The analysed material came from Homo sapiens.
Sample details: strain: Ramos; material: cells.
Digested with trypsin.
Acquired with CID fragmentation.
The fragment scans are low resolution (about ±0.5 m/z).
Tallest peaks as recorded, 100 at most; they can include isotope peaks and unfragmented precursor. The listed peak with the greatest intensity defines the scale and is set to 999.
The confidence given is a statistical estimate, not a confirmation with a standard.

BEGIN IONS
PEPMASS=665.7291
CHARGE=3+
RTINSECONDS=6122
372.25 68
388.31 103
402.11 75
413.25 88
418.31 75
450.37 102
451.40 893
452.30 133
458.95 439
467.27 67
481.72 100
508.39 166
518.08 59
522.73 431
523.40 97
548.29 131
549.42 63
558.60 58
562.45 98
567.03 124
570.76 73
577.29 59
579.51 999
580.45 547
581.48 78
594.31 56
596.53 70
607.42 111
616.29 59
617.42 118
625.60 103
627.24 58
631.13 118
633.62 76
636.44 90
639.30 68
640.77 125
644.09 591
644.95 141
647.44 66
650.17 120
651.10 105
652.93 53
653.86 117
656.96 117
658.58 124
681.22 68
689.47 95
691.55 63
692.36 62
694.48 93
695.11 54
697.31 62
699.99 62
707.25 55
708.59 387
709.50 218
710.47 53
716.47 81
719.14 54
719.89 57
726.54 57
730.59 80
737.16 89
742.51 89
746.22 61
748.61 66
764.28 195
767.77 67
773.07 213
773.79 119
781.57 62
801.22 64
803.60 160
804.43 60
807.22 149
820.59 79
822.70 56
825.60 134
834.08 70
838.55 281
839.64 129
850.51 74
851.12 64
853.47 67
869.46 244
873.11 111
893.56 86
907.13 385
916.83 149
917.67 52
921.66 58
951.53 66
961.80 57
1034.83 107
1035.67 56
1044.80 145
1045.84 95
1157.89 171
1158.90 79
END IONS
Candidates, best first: {"[+304.2071]-ISALNLQIEEEK[+304.2071]": 0.99}
PTMs: a TMTpro tag on the N-terminus and a TMTpro tag on K12 | Formula: C76[13C]14H153N17[15N]4O28 | Precursor error: +5.5 ppm | Explained intensity: 48% | Backbone bonds with an ion: 9 of 11 | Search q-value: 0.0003 | Species: Homo sapiens | Precursor neutral mass: 1994.165 Da | Residues the ladder does not order: S2-L4
Fragment matches:
579.51 b8++
451.40 y1+
644.09 b9++
580.45 y2+
458.95 b6++
522.73 b7++
708.59 b10++
838.55 y4+
709.50 y3+
773.07 b11++
1157.89 b8+
803.60 b5+
1044.80 b7+
452.30 y1+ 13C
839.64 y4+ 13C
562.45 y2-H2O+
1045.84 b7+ 13C
689.47 b4+
1158.90 b8+ 13C
581.48 y2+ 13C
418.31 b1+
951.53 y5+
804.43 b5+ 13C